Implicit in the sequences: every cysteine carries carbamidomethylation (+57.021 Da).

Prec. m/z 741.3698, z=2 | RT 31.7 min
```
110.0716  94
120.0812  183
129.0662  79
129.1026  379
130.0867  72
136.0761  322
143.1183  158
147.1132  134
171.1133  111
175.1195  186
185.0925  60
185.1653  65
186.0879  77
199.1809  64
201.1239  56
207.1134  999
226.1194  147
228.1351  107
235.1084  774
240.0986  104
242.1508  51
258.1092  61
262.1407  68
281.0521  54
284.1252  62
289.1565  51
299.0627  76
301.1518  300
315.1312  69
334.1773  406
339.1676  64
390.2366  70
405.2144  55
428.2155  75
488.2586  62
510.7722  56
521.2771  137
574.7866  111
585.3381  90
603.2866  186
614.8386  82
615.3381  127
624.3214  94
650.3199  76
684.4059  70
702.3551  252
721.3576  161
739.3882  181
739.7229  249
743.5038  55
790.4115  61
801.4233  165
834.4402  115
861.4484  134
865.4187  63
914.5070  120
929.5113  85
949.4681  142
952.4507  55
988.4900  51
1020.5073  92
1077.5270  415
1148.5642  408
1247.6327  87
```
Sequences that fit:
1) SFVAGADIAEMKDK (confidence 99%)
Modifications: none | Molecular formula: C64H104N16O22S | Bonds covered: 12 of 13 | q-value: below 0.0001 | Precursor neutral mass: 1480.725 Da | Stretches of unproven order: S1-F2
Assigned peaks:
a2 207.1134
b2 235.1084
y10 1077.5270
y11 1148.5642
b3 334.1773
y1-H2O 129.1026
imm. F 120.0812
y6 721.3576
VA-CO internal 143.1183
y8 949.4681
y4 521.2771
y1 147.1132
y7 834.4402
y11(2+) 574.7866
VA internal 171.1133
VAG internal 228.1351
y12(2+) 624.3214
y9 1020.5073
y12 1247.6327
AG internal 129.0662
y5 650.3199
y1-NH3 130.0867
y3 390.2366
AGAD internal 315.1312
y2 262.1407
b4 405.2144

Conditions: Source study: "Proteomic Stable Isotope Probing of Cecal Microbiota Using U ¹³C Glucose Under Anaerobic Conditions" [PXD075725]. Proteins were proteolysed with trypsin. Recorded with HCD fragmentation (instrument: Orbitrap Fusion Lumos).